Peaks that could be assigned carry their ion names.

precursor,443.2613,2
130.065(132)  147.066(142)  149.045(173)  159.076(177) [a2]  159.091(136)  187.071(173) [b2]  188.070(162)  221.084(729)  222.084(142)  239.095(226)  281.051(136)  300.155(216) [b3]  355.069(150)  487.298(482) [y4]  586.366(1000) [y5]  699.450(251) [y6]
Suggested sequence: DAIVAQLR
ID confidence: 0.90
Close rivals: none in contention
PTMs: none | Molecular formula: C38H68N12O12 | Monoisotopic mass: 884.5080 Da | Error: +0.1 ppm | Bonds covered: 3 of 7 | Source protein: 23S rRNA (guanine(745)-N(1))-methyltransferase (rlmA, P36999) | Taxon: Escherichia coli | Order not fixed by the main ion series: D1-A2, A5-R8

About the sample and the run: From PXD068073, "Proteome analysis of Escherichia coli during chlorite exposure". Origin (species): Escherichia coli. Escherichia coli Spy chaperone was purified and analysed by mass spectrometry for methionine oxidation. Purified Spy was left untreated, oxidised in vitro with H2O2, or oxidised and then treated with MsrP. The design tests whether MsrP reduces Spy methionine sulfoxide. Proteolysis was carried out with trypsin. Tandem mass spectra were obtained on Orbitrap Astral.